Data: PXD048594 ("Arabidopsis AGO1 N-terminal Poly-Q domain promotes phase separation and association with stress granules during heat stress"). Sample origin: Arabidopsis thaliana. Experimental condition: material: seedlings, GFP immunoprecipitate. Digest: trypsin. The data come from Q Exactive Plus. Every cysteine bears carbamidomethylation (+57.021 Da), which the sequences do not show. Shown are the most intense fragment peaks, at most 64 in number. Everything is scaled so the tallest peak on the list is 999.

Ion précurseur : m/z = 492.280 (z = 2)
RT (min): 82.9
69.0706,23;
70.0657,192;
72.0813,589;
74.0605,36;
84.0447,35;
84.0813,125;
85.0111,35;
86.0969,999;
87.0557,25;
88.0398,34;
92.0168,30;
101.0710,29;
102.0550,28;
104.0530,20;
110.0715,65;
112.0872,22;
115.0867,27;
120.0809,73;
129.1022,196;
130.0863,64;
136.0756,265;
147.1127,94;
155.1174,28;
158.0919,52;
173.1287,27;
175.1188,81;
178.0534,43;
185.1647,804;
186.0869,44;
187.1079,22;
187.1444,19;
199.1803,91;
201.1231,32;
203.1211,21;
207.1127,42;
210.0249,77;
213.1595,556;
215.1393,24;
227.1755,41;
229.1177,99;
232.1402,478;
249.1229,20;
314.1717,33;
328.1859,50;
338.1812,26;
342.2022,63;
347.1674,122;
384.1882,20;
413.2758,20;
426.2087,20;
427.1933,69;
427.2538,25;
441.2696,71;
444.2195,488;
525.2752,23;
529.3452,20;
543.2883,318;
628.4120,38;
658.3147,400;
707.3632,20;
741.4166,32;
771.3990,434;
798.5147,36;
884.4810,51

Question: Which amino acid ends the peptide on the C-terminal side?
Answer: Residue: arginine (R).

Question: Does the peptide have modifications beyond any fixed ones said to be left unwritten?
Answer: Yes, the peptide carries deamidation on N7.

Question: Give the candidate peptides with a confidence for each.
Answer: VLIDVPN[Deamidated]GR
Estimated confidence: 99%

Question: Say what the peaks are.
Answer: 86.0969 imm. L/I | 185.1647 a2 | 72.0813 imm. V | 213.1595 b2 | 444.2195 y4 | 232.1402 y2 | 771.3990 y7 | 658.3147 y6 | 543.2883 y5 | 70.0657 imm. P | 347.1674 y3 | 229.1177 internal ID | 199.1803 internal LI-CO | 175.1188 y1 | 441.2696 b4 | 427.1933 y4-NH3 | 342.2022 internal LID | 158.0919 y1-NH3 | 884.4810 y8 | 328.1859 internal IDV | 227.1755 internal LI | 88.0398 imm. D | 201.1231 internal ID-CO | 112.0872 imm. R-NH3 | 426.2087 y4-H2O | 413.2758 a4